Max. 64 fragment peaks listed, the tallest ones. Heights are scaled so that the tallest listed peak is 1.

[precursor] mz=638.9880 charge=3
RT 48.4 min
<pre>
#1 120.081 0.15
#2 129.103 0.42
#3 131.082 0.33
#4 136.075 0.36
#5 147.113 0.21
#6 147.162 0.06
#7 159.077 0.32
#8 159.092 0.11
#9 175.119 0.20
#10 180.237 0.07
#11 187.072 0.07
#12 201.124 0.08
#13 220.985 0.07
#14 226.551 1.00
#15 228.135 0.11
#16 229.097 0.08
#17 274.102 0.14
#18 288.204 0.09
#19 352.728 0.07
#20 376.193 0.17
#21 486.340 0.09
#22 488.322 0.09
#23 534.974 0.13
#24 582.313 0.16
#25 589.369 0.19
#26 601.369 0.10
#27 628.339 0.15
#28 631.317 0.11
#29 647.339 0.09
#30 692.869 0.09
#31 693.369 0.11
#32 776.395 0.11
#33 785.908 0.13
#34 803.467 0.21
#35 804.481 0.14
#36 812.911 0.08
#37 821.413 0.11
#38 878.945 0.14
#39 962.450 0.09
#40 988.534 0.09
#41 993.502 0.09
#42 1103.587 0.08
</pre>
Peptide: SADAWEHNQFKDVIVR, very high
Modifications: none
Formula: C85H127N25O26
Theoretical neutral mass: 1913.9384 Da
Share of listed intensity explained: 33%
Backbone bonds with an ion: 8 of 15
Precursor neutral mass: 1913.942 Da
Marked peaks: 120.081 is imm F; 131.082 is a2; 159.077 is b2; 159.092 is imm W; 175.119 is y1; 274.102 is b3; 486.340 is y4; 601.369 is y5; 628.339 is y10++; 692.869 is y11++; 693.369 is y11++ 13C; 785.908 is y12++; 812.911 is y13-NH3++; 821.413 is y13++; 878.945 is y14++

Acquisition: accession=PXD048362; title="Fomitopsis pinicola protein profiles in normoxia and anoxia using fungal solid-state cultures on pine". The sample was prepared from Fomitopsis pinicola. Digestion of the proteins employed trypsin. MS instrument: Orbitrap Exploris 480.